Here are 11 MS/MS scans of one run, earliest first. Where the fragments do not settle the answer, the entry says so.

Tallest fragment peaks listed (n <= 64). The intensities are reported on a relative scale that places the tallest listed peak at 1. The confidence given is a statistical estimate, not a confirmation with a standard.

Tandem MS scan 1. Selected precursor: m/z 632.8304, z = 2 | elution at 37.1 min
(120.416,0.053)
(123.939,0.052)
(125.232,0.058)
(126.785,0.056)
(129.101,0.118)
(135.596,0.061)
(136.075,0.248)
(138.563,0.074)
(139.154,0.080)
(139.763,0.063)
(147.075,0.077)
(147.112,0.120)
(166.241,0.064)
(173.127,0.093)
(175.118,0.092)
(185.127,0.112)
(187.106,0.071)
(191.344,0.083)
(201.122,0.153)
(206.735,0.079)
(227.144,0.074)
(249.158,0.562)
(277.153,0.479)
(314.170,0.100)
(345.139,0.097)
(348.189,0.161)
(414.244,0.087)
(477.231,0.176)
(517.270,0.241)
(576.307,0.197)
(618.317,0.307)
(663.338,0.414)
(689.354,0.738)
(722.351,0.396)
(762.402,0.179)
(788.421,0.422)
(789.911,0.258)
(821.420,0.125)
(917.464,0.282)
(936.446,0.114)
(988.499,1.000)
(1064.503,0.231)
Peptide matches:
* YLAEVATGEK(+27.99)R	0.90
Molecular formula: C55H89N15O19; Measured neutral mass: 1263.646 Da
Ion assignments: 136.08 [immonium Y], 175.12 [y(1)], 185.13 [int LA], 249.16 [a(2)], 277.15 [b(2)], 314.17 [int LAE], 348.19 [b(3)], 477.23 [b(4)], 517.27 [y(4)], 618.32 [y(5)], 689.35 [y(6)], 788.42 [y(7)], 917.46 [y(8)], 988.50 [y(9)]

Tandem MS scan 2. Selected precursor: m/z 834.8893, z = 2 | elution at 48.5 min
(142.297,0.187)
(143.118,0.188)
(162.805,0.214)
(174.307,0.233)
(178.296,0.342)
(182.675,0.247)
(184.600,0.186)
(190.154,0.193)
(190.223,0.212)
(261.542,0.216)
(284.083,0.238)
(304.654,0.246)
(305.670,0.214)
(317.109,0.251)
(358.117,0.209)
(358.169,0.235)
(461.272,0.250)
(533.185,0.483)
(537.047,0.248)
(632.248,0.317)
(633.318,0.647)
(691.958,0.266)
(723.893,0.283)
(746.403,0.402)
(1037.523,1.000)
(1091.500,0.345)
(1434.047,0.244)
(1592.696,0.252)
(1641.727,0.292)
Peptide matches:
* (+57.02)-SGDSEVYQLGDVSQK	0.40
Measured neutral mass: 1667.764 Da
Ion assignments: 317.11 [b(3)], 461.27 [y(4)], 533.19 [b(5)], 632.25 [b(6)], 633.32 [y(6)], 746.40 [y(7)], 1037.52 [y(9)]

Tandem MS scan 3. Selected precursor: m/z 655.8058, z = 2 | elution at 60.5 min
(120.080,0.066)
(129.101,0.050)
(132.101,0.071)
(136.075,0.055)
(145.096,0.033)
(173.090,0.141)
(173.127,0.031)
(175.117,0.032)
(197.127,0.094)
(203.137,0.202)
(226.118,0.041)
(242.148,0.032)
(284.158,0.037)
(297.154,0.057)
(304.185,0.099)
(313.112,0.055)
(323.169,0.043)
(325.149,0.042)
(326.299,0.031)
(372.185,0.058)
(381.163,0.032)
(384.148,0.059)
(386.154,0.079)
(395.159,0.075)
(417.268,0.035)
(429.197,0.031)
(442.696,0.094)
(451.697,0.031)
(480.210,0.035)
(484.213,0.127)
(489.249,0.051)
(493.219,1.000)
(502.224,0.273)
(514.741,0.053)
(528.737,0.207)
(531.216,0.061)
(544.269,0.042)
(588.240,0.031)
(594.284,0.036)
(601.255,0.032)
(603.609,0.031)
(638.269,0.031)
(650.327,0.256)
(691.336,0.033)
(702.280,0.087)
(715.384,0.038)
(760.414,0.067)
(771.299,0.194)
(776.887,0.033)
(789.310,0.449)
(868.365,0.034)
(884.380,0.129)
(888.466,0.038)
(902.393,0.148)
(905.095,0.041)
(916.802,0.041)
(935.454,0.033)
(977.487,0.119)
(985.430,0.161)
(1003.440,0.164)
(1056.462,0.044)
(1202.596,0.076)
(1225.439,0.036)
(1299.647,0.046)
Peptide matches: unassigned
Measured neutral mass: 1309.597 Da

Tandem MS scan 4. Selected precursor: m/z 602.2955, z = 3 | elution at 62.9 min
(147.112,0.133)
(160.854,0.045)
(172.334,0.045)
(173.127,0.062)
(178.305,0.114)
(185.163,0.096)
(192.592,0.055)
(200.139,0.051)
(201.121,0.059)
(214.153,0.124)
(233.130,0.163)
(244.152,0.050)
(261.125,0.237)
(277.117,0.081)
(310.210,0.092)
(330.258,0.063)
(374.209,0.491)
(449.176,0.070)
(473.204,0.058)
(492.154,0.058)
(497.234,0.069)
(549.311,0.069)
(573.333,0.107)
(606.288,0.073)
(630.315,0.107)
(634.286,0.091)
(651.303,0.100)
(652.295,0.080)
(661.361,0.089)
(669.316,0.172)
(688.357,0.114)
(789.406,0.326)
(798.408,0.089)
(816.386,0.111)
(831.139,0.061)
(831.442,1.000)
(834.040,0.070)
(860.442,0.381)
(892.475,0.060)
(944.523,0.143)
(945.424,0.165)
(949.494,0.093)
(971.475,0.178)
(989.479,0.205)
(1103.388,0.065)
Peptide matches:
* (+57.02)-GPDGLTAFEATDNQAIK	0.70
Measured neutral mass: 1803.865 Da
Ion assignments: 147.11 [y(1)], 497.23 [b(5)], 573.33 [y(5)], 651.30 [b(7)-H2O], 669.32 [b(7)], 688.36 [y(6)], 789.41 [y(7)], 816.39 [b(8)], 860.44 [y(8)], 945.42 [b(9)], 971.48 [y(9)-H2O], 989.48 [y(9)]

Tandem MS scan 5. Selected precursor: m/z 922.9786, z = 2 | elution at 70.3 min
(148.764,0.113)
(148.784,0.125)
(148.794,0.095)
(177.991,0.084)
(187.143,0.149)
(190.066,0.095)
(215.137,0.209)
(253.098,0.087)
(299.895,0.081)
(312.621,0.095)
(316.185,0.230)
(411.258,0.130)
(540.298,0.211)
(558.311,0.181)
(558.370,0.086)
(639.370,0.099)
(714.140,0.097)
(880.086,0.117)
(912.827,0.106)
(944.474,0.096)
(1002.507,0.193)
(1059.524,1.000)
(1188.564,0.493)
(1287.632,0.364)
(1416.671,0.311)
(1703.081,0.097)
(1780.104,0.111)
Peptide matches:
* TITLEVEPSD(+57.02)TIENVK	0.20
* TITLEVEPSDTIE(+57.02)NVK	0.15
Measured neutral mass: 1843.943 Da
Ion assignments, assuming the first: 187.14 [a(2)], 215.14 [b(2)], 316.19 [b(3)], 411.26 [b(4)-H2O], 540.30 [b(5)-H2O], 558.31 [b(5)], 639.37 [b(6)-H2O], 1059.52 [y(9)], 1188.56 [y(10)], 1287.63 [y(11)], 1416.67 [y(12)]

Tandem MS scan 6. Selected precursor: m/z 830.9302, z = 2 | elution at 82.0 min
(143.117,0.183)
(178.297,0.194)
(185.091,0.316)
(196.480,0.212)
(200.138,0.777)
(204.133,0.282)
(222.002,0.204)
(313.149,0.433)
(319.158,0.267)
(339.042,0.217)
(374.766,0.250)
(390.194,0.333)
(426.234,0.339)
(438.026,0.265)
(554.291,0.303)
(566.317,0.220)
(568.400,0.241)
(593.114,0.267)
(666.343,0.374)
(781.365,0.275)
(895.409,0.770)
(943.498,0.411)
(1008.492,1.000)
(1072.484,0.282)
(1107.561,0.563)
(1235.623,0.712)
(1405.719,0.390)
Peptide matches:
* SPAGLQVLNDYLADK(+57.02)	0.50
* SPAGLQVLNDYLAD(+57.02)K	0.25
Measured neutral mass: 1659.846 Da
Ion assignments, assuming the first: 185.09 [b(2)], 204.13 [y(1)], 313.15 [b(4)], 319.16 [y(2)], 390.19 [y(3)], 426.23 [b(5)], 554.29 [b(6)], 666.34 [y(5)], 781.37 [y(6)], 895.41 [y(7)], 1008.49 [y(8)], 1107.56 [y(9)], 1235.62 [y(10)], 1405.72 [y(12)]

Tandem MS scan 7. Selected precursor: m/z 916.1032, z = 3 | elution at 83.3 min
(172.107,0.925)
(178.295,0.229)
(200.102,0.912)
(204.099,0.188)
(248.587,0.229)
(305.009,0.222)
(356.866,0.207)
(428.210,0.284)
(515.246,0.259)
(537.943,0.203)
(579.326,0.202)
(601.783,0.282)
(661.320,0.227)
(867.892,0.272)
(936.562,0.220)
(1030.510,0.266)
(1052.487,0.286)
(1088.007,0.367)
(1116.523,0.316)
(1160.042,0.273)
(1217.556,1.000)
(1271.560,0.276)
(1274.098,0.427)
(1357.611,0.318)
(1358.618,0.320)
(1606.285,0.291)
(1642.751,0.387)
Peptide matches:
* (+57.02)-AALDSGAFQSVWVSTDHDEIENVAK	0.35
Measured neutral mass: 2745.288 Da
Ion assignments: 172.11 [a(2)], 200.10 [b(2)], 428.21 [b(4)], 515.25 [b(5)], 1052.49 [y(18) 2+], 1088.01 [y(19) 2+], 1116.52 [y(20) 2+], 1160.04 [y(21) 2+], 1217.56 [y(22) 2+], 1274.10 [y(23) 2+], 1357.61 [y(12)], 1358.62 [y(12) 13C], 1642.75 [y(14)]

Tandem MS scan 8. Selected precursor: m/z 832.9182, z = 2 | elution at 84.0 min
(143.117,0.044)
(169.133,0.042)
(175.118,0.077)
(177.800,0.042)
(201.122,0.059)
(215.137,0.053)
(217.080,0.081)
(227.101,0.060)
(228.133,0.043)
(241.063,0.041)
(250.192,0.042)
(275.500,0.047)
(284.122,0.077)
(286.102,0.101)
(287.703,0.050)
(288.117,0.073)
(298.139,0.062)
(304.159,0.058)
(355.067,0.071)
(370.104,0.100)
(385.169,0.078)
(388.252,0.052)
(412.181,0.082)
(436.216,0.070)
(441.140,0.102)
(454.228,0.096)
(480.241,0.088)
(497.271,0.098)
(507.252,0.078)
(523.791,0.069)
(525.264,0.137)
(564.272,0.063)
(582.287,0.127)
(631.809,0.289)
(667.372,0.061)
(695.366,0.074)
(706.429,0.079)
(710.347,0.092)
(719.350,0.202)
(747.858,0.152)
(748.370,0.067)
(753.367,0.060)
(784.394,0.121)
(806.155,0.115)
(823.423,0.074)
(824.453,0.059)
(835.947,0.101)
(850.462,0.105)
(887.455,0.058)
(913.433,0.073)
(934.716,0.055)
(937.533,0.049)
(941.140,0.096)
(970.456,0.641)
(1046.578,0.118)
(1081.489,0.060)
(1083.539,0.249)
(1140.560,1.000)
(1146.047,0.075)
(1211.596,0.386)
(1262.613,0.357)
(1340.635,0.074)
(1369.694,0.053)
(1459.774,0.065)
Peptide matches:
* LGGPEAGLGEYLFE(+57.02)R	0.40
* LGGPEAGLGE(+57.02)YLFER	0.10
Measured neutral mass: 1663.822 Da
Ion assignments, assuming the first: 143.12 [a(2)], 175.12 [y(1)], 227.10 [int PE], 228.13 [b(3)], 284.12 [int GPE], 298.14 [int PEA], 436.22 [b(5)-H2O], 454.23 [b(5)], 497.27 [a(6)], 507.25 [b(6)-H2O], 525.26 [b(6)], 564.27 [b(7)-H2O], 582.29 [b(7)], 667.37 [a(8)], 695.37 [b(8)], 710.35 [y(12)-H2O 2+], 719.35 [y(12) 2+], 747.86 [y(13) 2+], 784.39 [y(5)], 913.43 [y(6)], 970.46 [y(7)], 1083.54 [y(8)], 1140.56 [y(9)], 1211.60 [y(10)], 1340.64 [y(11)]

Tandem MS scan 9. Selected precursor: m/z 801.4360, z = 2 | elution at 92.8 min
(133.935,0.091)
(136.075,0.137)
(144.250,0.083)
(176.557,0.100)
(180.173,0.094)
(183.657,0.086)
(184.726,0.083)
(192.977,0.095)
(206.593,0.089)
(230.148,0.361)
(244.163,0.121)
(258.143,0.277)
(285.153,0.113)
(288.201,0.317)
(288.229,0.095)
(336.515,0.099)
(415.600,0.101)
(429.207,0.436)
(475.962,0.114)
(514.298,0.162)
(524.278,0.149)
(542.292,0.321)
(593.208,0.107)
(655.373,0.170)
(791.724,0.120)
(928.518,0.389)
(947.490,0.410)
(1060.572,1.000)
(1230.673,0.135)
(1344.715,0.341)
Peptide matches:
* (+57.02)-SINGILFPGGSVDLR	0.30
Measured neutral mass: 1600.857 Da
Ion assignments: 230.15 [a(2)], 258.14 [b(2)], 285.15 [int ING], 288.20 [y(2)], 429.21 [b(4)], 514.30 [a(5)], 524.28 [b(5)-H2O], 542.29 [b(5)], 655.37 [b(6)], 947.49 [y(9)], 1060.57 [y(10)], 1230.67 [y(12)], 1344.72 [y(13)]

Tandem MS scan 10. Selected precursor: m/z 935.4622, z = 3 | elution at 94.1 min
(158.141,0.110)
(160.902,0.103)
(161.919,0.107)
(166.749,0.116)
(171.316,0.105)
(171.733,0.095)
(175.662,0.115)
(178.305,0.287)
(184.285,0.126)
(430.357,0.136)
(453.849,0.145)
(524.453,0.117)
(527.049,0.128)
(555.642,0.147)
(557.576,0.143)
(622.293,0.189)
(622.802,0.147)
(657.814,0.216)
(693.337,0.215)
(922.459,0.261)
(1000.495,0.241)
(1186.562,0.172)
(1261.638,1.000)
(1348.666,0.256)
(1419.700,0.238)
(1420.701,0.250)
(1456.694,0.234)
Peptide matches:
* (+57.02)-RLSLESEGAGEGAAASPELSALEEAFR	0.30
Measured neutral mass: 2803.365 Da
Ion assignments: 622.29 [b(12) 2+], 622.80 [y(11)-NH3 2+], 657.81 [b(13) 2+], 693.34 [b(14) 2+], 922.46 [y(8)], 1000.50 [b(9)], 1186.56 [b(11)], 1261.64 [y(11)], 1348.67 [y(12)], 1419.70 [y(13)], 1420.70 [y(13) 13C], 1456.69 [b(15)]

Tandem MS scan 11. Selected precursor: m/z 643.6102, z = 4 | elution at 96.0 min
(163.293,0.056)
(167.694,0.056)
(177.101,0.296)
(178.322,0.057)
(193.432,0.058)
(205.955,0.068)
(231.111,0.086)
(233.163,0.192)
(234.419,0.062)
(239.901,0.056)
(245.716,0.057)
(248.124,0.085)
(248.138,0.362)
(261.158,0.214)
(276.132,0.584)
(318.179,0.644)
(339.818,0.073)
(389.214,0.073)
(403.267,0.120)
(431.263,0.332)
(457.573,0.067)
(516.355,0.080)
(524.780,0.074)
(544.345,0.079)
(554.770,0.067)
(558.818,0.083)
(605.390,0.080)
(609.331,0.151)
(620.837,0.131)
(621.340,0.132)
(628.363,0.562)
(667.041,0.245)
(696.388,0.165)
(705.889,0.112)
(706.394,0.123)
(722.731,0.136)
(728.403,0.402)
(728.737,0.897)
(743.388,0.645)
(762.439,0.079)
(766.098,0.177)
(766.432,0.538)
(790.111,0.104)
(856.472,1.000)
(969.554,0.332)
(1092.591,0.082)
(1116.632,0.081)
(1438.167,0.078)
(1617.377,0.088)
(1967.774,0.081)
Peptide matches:
* (+57.02)-FALPSPQHILGLPVGQHIYLSAR	0.35
Measured neutral mass: 2570.412 Da
Ion assignments: 177.10 [a(1)], 248.14 [a(2)], 276.13 [b(2)], 389.21 [b(3)], 524.78 [b(9) 2+], 609.33 [y(5)], 620.84 [y(11) 2+], 621.34 [y(11) 2+ 13C], 667.04 [y(18) 3+], 705.89 [y(13) 2+], 706.39 [b(13)-NH3 2+], 728.40 [y(20) 3+], 728.74 [y(20) 3+ 13C], 762.44 [y(14) 2+], 766.10 [y(21) 3+]

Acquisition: Sample origin: Homo sapiens. The peptides come from proteins digested with trypsin. Spectra were recorded on Orbitrap Fusion Lumos using HCD fragmentation.